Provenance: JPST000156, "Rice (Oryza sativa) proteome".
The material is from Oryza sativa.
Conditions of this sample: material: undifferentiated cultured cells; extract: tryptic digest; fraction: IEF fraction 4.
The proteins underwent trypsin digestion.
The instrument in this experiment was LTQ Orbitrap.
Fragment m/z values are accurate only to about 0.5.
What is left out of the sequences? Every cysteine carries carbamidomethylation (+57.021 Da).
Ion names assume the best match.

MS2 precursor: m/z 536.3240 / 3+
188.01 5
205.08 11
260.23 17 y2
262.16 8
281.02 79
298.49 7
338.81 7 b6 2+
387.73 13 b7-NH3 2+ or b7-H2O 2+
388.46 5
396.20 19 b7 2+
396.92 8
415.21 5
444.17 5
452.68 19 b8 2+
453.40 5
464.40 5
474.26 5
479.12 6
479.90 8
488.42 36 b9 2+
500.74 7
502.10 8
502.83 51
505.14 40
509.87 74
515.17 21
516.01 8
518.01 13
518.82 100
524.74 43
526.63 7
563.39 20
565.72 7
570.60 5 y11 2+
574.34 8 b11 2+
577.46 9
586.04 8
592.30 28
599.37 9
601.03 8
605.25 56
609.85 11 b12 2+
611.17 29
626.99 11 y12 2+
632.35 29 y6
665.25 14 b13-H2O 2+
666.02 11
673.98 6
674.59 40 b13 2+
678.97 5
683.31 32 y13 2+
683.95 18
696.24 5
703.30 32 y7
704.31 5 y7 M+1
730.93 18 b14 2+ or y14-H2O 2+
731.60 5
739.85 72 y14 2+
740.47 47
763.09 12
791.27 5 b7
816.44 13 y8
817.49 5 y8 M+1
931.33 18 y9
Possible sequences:
#1 KLILAHDLATAAELK [near certain]
Mods: none; Chemical formula: C73H127N19O21; Error: +3.0 ppm; Bond coverage: 11 of 14; Protein match: Pyruvate dehydrogenase E1 component subunit alpha-1, mitochondrial (Os02g0739600, Q6Z5N4); Residues: 322-336; Taxon: Oryza sativa; Order not fixed by the main ion series: A5-H6, T10-A11, L14-K15